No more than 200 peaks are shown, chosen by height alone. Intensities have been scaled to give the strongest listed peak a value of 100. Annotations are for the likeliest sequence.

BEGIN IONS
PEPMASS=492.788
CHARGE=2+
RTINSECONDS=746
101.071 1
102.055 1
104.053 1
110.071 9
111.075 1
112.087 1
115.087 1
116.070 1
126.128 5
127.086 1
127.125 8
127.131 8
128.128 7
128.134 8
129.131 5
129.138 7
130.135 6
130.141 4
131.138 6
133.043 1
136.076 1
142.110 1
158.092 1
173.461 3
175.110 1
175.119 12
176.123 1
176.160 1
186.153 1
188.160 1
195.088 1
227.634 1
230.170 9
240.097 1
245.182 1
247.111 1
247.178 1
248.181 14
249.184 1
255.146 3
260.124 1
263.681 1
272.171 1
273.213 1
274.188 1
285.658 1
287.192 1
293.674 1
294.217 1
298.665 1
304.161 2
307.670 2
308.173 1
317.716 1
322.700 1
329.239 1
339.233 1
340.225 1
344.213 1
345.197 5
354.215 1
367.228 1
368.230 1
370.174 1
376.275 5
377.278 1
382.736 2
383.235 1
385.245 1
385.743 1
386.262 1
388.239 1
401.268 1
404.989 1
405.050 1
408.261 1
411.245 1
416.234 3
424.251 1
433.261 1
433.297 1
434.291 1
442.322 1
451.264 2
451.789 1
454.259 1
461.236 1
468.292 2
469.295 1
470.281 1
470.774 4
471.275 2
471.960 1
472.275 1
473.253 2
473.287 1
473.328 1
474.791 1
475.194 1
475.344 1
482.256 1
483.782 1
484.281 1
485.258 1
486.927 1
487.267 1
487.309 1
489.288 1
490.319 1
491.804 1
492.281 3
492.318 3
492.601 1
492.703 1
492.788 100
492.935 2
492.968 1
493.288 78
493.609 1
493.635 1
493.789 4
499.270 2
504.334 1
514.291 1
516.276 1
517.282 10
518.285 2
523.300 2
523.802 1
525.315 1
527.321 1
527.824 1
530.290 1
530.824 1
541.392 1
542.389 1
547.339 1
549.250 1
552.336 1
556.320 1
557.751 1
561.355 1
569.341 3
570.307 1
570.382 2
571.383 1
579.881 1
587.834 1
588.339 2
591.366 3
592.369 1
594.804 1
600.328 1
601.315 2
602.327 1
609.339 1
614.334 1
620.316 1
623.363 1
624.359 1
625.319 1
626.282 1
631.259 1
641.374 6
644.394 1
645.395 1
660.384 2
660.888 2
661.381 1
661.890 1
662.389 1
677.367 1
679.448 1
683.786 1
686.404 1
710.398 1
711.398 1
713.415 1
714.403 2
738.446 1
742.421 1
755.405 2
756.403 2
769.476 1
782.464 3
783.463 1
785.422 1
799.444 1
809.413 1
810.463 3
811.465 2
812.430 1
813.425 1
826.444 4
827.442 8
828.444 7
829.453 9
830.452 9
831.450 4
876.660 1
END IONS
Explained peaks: y1 = 175.119 | y2 = 274.188 | y4 = 468.292 | y5 = 569.341 | b1 = 287.192 | b2 = 416.234 | b3 = 517.282 | b4 = 614.334 | b6 = 810.463 | y1-NH3 = 158.092 | y3-NH3 = 354.215 | y4-NH3 = 451.264 | b3-H2O = 499.270 | a2 = 388.239 | a3 = 489.288 | a6 = 782.464 | precursor-H2O²⁺ = 483.782 | precursor²⁺ = 492.788 | immonium E = 102.055 | immonium R-NH3 = 112.087 | tag ion = 230.170 | reporter ion = 126.128 | reporter ion = 127.125 | reporter ion = 127.131 | reporter ion = 128.128 | reporter ion = 128.134 | reporter ion = 129.131 | reporter ion = 129.138 | reporter ion = 130.135 | reporter ion = 130.141 | reporter ion = 131.138 | y1 M+1 = 176.123 | y4 M+1 = 469.295 | precursor-H2O²⁺ M+1 = 484.281 | precursor²⁺ M+1 = 493.288 | precursor²⁺ M+2 = 493.789 | b3 M+1 = 518.285 | a6 M+1 = 783.463 | b6 M+1 = 811.465
Best candidate: [TMT6plex]-GETPPVR
Match probability: 0.99
Chemical formula: C40[13C]4H74N11[15N]O13; Theoretical neutral mass: 983.5603 Da; Share of listed intensity explained: 60%; Bonds covered: 6 of 6; Measured neutral mass: 983.561 Da

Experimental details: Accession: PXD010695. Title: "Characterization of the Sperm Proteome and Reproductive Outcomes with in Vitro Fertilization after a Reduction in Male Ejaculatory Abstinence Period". The sample was prepared from Homo sapiens. Digestion protease: trypsin. These are HCD spectra acquired on Orbitrap Fusion.